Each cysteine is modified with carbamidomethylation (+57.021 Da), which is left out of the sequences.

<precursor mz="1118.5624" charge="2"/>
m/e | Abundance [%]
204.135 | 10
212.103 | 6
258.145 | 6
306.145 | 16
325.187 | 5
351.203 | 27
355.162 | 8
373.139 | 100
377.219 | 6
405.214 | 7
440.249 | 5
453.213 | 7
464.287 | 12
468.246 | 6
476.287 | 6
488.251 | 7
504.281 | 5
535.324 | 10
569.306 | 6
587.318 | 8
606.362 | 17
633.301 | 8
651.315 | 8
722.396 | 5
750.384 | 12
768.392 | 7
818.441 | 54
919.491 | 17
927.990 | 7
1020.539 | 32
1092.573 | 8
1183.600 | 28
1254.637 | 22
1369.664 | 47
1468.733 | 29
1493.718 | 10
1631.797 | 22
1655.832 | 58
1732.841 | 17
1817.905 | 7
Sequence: VSLGFTYVN(+0.98)AYTTPDAAIFGK
Reliability: confident
Chemical formula: C105H154N22O32
Monoisotopic mass: 2235.1100 Da
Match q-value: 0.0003
From protein: Slr1841 protein (slr1841, P73409)
Position in protein: 417-437
Species: Synechocystis sp.
Observed mass: 2235.110 Da
Identified fragments: y2 at 204.14 | internal SLG at 258.15 | internal GFT at 306.15 | y3 at 351.20 | internal PDAA at 355.16 | internal SLGF at 405.21 | y4 at 464.29 | internal PDAAI at 468.25 | a5 at 476.29 | b5 at 504.28 | y5 at 535.32 | b6-H2O at 587.32 | y6 at 606.36 | b7-H2O at 750.38 | b7 at 768.39 | y8 at 818.44 | y9 at 919.49 | y10 at 1020.54 | y11 at 1183.60 | y12 at 1254.64 | y13 at 1369.66 | y14 at 1468.73 | y15 at 1631.80 | y16 at 1732.84

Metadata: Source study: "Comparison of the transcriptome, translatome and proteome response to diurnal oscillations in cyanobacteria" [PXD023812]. Sample source (organism): Synechocystis sp. PCC 6803 substr. GT-I. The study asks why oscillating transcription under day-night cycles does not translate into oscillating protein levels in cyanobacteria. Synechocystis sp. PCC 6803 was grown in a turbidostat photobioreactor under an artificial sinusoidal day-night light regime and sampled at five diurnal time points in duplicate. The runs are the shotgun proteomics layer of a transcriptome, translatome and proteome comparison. For digestion, trypsin was used. Fragmentation by HCD; spectra measured on Q Exactive HF.